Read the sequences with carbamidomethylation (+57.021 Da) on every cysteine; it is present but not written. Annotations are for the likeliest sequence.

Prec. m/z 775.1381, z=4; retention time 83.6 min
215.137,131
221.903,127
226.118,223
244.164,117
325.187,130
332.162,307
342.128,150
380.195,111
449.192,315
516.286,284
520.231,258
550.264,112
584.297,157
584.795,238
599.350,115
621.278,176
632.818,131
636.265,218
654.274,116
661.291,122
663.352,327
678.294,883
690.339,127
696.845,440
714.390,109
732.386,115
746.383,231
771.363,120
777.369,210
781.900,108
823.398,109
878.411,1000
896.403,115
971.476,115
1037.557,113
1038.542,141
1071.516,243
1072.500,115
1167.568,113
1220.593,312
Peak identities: 696.845 is b_13(2+) | 1220.593 is y_12 | 1071.516 is y_21-17(2+) | 746.383 is b_14(2+) | 584.297 is b_11(2+) | 632.818 is b_12(2+) | 325.187 is b_3-18 | 1167.568 is b_11 | 823.398 is y_7 | 781.900 is b_15(2+)
Top hit: VKDLM[Oxidation]HAGADLPQVAESVPGTAAMLEMTAK [60%]

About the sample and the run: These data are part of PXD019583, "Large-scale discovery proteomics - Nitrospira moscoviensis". Species sampled: Nitrospira moscoviensis. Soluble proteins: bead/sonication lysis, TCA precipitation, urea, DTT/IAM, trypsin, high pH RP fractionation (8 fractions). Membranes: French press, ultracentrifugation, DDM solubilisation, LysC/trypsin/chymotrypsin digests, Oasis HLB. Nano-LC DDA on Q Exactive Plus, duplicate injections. Conditions of this sample: run type: fraction series; strain: M-1; genome: NZ_CP011801.1; material: cells; medium: NOB mineral salts medium with nitrite; setting: membrane bioreactor, steady state; extract: soluble protein fraction, high pH reversed-phase fractionated; fraction: high pH fraction 6. Digest: trypsin.